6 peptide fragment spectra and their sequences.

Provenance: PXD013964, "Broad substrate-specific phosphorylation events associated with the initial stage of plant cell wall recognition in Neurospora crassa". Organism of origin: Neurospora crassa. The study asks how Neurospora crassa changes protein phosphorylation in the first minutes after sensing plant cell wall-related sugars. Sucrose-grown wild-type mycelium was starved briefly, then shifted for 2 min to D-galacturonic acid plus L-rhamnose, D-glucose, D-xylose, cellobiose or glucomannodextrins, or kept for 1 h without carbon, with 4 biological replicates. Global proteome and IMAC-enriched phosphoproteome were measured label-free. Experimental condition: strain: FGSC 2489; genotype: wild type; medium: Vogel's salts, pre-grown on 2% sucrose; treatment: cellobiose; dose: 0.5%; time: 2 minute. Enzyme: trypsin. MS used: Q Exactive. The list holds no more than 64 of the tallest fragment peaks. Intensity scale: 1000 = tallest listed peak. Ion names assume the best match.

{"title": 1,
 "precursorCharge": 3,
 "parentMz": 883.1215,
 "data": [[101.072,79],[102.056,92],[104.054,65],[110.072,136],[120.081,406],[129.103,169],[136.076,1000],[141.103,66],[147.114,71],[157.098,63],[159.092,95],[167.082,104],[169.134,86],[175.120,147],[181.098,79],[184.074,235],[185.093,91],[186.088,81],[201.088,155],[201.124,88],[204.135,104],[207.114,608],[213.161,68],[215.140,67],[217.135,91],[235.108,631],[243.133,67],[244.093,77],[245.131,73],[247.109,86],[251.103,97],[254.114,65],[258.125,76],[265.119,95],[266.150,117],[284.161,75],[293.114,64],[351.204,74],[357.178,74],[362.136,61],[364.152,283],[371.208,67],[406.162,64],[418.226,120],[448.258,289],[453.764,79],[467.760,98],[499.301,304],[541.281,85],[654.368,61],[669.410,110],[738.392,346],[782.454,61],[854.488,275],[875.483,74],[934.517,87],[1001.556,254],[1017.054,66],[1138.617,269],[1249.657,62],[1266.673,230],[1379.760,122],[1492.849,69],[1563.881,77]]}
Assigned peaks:
m/z 175.120: y1 +R
m/z 499.301: y4 +PQV
m/z 669.410: y6 +GL
m/z 854.488: y8 +GQ
m/z 1001.556: y9 +F
m/z 1138.617: y10 +H
m/z 1266.673: y11 +Q
m/z 1379.760: y12 +I
m/z 1492.849: y13 +L
m/z 1563.881: y14 +A
m/z 875.483: y15++ +W
m/z 1017.054: y18++ +PSV
m/z 235.108: b2 +YA
m/z 364.152: b3 +E
m/z 1249.657: y11-NH3
m/z 207.114: a2
m/z 157.098: internal-SP-CO
m/z 167.082: internal-SP-H2O
m/z 185.093: internal-SP
m/z 186.088: internal-GQ
m/z 201.088: internal-AE
m/z 251.103: internal-YS
m/z 258.125: internal-WA
m/z 265.119: internal-EY-CO
m/z 266.150: internal-PSV-H2O
m/z 284.161: internal-PSV
m/z 293.114: internal-EY
m/z 371.208: internal-WAL
m/z 541.281: internal-PSVWA
m/z 654.368: internal-PSVWAL
m/z 101.072: Q immonium
m/z 102.056: E immonium
m/z 110.072: H immonium
m/z 120.081: F immonium
m/z 136.076: Y immonium
m/z 159.092: W immonium
Likeliest peptide: YAEYSPSVWALIQHFGQGLPQVR as its M+1 isotope [99%]
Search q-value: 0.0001 | Protein's organism: Neurospora crassa

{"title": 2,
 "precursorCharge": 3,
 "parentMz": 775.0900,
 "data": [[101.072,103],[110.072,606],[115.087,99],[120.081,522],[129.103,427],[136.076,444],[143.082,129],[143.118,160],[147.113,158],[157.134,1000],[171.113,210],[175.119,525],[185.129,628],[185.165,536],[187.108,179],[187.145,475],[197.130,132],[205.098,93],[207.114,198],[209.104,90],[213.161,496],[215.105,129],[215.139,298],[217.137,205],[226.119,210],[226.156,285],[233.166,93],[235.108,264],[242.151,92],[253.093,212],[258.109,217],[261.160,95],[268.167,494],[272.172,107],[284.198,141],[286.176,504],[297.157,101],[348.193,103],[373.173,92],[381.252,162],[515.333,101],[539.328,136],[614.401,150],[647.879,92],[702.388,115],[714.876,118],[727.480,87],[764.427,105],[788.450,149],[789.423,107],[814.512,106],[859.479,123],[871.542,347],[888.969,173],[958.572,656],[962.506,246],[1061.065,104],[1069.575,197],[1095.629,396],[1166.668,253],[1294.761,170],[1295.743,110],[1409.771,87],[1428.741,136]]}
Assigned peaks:
m/z 175.119: y1 +R
m/z 515.333: y4 +NIL
m/z 614.401: y5 +V
m/z 727.480: y6 +L
m/z 814.512: y7 +S
m/z 871.542: y8 +G
m/z 958.572: y9 +S
m/z 1095.629: y10 +H
m/z 1166.668: y11 +A
m/z 1294.761: y12 +K
m/z 647.879: y12++
m/z 1409.771: y13 +D
m/z 888.969: y16++ +TEH
m/z 962.506: y17++ +F
m/z 1069.575: y19++ +TL
m/z 185.129: b2 +AI
m/z 286.176: b3 +T
m/z 1061.065: y19-NH3++
m/z 268.167: b3-H2O
m/z 381.252: b4-H2O
m/z 157.134: a2
m/z 185.165: internal-LV-CO
m/z 187.145: internal-IT-CO
m/z 197.130: internal-IT-H2O
m/z 209.104: internal-AH
m/z 213.161: internal-LV
m/z 215.139: internal-IT
m/z 233.166: internal-LF-CO
m/z 253.093: internal-HD
m/z 261.160: internal-LF
m/z 110.072: H immonium
m/z 120.081: F immonium
Likeliest peptide: AITLFTEHDKAHSGSLVNILR as its M+1 isotope [99%]
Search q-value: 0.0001 | Protein's organism: Neurospora crassa

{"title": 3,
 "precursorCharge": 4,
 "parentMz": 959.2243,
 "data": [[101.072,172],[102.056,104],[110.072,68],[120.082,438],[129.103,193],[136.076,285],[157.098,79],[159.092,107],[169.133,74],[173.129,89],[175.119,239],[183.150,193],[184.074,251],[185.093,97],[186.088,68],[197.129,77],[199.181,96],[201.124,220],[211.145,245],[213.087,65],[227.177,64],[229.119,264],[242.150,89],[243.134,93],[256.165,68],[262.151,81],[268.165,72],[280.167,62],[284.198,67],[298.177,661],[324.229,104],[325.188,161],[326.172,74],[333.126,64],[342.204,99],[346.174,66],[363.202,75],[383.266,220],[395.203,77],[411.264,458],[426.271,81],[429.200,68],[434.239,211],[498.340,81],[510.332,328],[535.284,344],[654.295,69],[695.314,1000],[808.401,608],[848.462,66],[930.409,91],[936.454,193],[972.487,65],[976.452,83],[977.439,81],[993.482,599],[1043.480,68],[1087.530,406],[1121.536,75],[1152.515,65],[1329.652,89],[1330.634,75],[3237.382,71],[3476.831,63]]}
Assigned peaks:
m/z 175.119: y1 +R
m/z 262.151: y2 +S
m/z 363.202: y3 +T
m/z 434.239: y4 +A
m/z 535.284: y5 +T
m/z 695.314: y6 +C[+57.0215]
m/z 808.401: y7 +I
m/z 936.454: y8 +Q
m/z 993.482: y9 +G
m/z 1121.536: y10 +Q
m/z 185.093: b2 +SP
m/z 298.177: b3 +L
m/z 411.264: b4 +I
m/z 510.332: b5 +V
m/z 972.487: b9
m/z 1087.530: b10 +D
m/z 1329.652: b12 +LE
m/z 346.174: y3-NH3
m/z 976.452: y9-NH3
m/z 280.167: b3-H2O
m/z 157.098: a2
m/z 383.266: a4
m/z 183.150: internal-PL-CO
m/z 186.088: internal-QG
m/z 199.181: internal-LI-CO
m/z 201.124: internal-DL-CO
m/z 211.145: internal-PL
m/z 227.177: internal-LI
m/z 229.119: internal-DL
m/z 242.150: internal-QI
m/z 243.134: internal-LE
m/z 256.165: internal-LAA
m/z 284.198: internal-IGI
m/z 324.229: internal-PLI
m/z 333.126: internal-MSN
m/z 395.203: internal-SHIG
m/z 429.200: internal-ADLE
m/z 101.072: Q immonium
m/z 102.056: E immonium
m/z 110.072: H immonium
m/z 120.082: F immonium
m/z 159.092: W immonium
Likeliest peptide: SPLIVFEDADLELAATWSHIGIMSNQGQIC[+57.0215]TATSR as its M+2 isotope [90%]; alternatively SPLIVFEDADLELAATWSHIGIMSN[+0.9840]QGQIC[+57.0215]TATSR as its M+1 isotope [5%]
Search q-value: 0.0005 | Protein's organism: Neurospora crassa

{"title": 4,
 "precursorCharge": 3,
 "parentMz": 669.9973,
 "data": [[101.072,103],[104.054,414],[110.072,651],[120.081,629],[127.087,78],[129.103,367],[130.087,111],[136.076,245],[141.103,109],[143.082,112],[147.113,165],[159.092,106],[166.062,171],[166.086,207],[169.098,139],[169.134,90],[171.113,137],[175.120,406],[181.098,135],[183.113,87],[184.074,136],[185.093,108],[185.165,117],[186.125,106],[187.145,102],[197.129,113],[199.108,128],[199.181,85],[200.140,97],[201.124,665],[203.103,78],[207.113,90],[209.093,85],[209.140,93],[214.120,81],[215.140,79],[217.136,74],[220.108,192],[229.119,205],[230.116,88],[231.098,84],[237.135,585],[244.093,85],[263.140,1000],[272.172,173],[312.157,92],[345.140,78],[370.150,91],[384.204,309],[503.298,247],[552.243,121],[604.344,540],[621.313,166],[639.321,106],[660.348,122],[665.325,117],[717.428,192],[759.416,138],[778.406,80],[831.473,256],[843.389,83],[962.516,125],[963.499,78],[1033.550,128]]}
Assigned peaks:
m/z 175.120: y1 +R
m/z 503.298: y4 +TQV
m/z 604.344: y5 +T
m/z 717.428: y6 +L
m/z 831.473: y7 +N
m/z 962.516: y8 +M
m/z 1033.550: y9 +A
m/z 229.119: b2 +DL
m/z 843.389: b8
m/z 312.157: b3-H2O
m/z 201.124: a2
m/z 345.140: internal-TEN
m/z 101.072: Q immonium
m/z 104.054: M immonium
Likeliest peptide: DLTENVNGMAMNLTTQVR as its M+1 isotope [98%]
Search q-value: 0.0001 | Protein's organism: Neurospora crassa

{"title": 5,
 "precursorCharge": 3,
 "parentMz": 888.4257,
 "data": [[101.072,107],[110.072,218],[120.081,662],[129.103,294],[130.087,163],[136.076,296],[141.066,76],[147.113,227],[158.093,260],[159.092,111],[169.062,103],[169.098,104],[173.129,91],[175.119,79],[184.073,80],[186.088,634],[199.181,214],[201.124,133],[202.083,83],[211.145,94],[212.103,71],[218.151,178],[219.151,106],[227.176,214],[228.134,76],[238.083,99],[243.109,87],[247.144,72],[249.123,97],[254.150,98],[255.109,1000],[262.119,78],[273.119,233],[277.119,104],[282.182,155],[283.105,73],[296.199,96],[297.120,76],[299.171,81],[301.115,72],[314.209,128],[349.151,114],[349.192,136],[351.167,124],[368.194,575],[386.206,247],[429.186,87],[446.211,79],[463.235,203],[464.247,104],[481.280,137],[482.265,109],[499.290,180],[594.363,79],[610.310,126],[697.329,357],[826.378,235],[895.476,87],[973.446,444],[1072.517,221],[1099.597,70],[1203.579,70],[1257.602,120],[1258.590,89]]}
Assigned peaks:
m/z 147.113: y1 +K
m/z 218.151: y2 +A
m/z 349.192: y3 +M
m/z 463.235: y4 +N
m/z 610.310: y5 +F
m/z 697.329: y6 +S
m/z 826.378: y7 +E
m/z 973.446: y8 +F
m/z 1072.517: y9 +V
m/z 1257.602: y11 +GQ
m/z 186.088: b2 +NA
m/z 273.119: b3 +S
m/z 386.206: b4 +I
m/z 499.290: b5 +I
m/z 129.103: y1-H2O
m/z 130.087: y1-NH3
m/z 201.124: y2-NH3
m/z 446.211: y4-NH3
m/z 169.062: b2-NH3
m/z 255.109: b3-H2O
m/z 368.194: b4-H2O
m/z 481.280: b5-H2O
m/z 482.265: b5-NH3
m/z 594.363: b6-H2O
m/z 158.093: a2
m/z 184.073: internal-SN-H2O
m/z 199.181: internal-II-CO
m/z 202.083: internal-SN
m/z 219.151: internal-VF-CO
m/z 227.176: internal-II
m/z 228.134: internal-QV
m/z 243.109: internal-NQ
m/z 247.144: internal-VF
m/z 249.123: internal-FE-CO
m/z 262.119: internal-FN
m/z 277.119: internal-FE
m/z 296.199: internal-SII-H2O
m/z 301.115: internal-GDGA
m/z 314.209: internal-SII
m/z 349.151: internal-SFN
m/z 101.072: Q immonium
m/z 120.081: F immonium
m/z 136.076: Y immonium
Likeliest peptide: NASIILYGDGASNQGQVFESFNMAK as its M+2 isotope [85%]; alternatively NASIILYGDGASN[+0.9840]QGQVFESFNMAK as its M+1 isotope [10%]
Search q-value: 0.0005 | Protein's organism: Neurospora crassa

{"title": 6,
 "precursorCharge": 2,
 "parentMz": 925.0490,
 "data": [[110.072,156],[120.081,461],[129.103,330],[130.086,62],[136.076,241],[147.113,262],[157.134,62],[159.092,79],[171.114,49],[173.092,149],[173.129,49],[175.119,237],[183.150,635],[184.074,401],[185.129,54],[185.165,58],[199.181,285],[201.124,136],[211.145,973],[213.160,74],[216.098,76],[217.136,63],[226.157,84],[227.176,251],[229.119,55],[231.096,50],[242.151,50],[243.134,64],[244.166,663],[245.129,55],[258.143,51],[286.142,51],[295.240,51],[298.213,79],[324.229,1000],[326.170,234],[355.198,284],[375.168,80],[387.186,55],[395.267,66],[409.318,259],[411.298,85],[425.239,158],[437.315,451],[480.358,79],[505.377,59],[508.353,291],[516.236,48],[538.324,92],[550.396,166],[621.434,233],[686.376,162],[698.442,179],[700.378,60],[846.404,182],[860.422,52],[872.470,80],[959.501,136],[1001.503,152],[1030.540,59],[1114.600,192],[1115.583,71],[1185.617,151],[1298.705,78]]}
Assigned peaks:
m/z 147.113: y1 +K
m/z 244.166: y2 +P
m/z 700.378: y6
m/z 872.470: y8 +AT
m/z 1001.503: y9 +E
m/z 1114.600: y10 +L
m/z 1185.617: y11 +A
m/z 1298.705: y12 +L
m/z 227.176: b2 +LL
m/z 324.229: b3 +P
m/z 437.315: b4 +L
m/z 550.396: b5 +L
m/z 129.103: y1-H2O
m/z 130.086: y1-NH3
m/z 226.157: y2-H2O
m/z 355.198: y3-H2O
m/z 199.181: a2
m/z 409.318: a4
m/z 298.213: internal-LLA
m/z 387.186: internal-ATDV
m/z 411.298: internal-LLLA
m/z 508.353: internal-PLLLA
m/z 621.434: internal-PLLLAL
Likeliest peptide: LLPLLLALEATDVLEPK as its M+1 isotope [90%]
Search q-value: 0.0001 | Protein's organism: Neurospora crassa